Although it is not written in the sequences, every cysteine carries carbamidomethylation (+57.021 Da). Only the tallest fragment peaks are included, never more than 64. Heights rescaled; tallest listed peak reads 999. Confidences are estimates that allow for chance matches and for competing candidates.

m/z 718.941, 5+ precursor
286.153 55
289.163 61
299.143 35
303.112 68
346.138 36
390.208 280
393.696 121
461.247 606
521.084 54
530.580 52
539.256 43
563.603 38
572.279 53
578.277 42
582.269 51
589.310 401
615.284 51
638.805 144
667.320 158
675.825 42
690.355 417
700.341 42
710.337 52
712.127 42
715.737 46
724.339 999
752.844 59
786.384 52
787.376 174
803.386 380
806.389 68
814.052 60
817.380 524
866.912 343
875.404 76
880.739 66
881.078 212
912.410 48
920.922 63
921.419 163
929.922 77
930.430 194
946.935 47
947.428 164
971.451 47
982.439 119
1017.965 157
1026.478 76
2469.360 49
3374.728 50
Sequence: HGLDNYRGYSLGNWVCAAKFESNFNTQATNR
Posterior probability: 99%
PTMs: only the fixed ones | Formula: C156H228N48O49S | Monoisotopic mass: 3589.6545 Da | Intensity explained: 73% | Protein: Lysozyme C (LYZ, P00698) | Protein positions: 33-63 | Precursor neutral mass: 3589.669 Da
Fragment matches: 286.153 y5-H2O^2; 289.163 y2; 303.112 internal-CAA; 390.208 y3; 393.696 y7-H2O^2; 461.247 y4; 572.279 y5-NH3; 578.277 b15^3; 582.269 b10^2; 589.310 y5; 638.805 b11^2; 667.320 b12^2; 690.355 y6; 724.339 b13^2; 786.384 y7-H2O; 787.376 y7-NH3; 817.380 b14^2; 866.912 b15^2; 880.739 b23^3; 912.410 y24^3; 920.922 y16-H2O^2; 921.419 y16-NH3^2; 929.922 y16^2; 946.935 b16^2; 982.439 b17^2; 1017.965 b18^2

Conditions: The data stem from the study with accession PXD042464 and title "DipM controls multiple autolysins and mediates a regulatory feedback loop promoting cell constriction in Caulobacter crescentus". Sampled organism(s): Caulobacter vibrioides. Sample conditions: strain: NA1000 derivative; material: cells; extract: anti-FLAG co-immunoprecipitation after formaldehyde crosslinking. Digested with trypsin. Setup: Q Exactive Plus, HCD.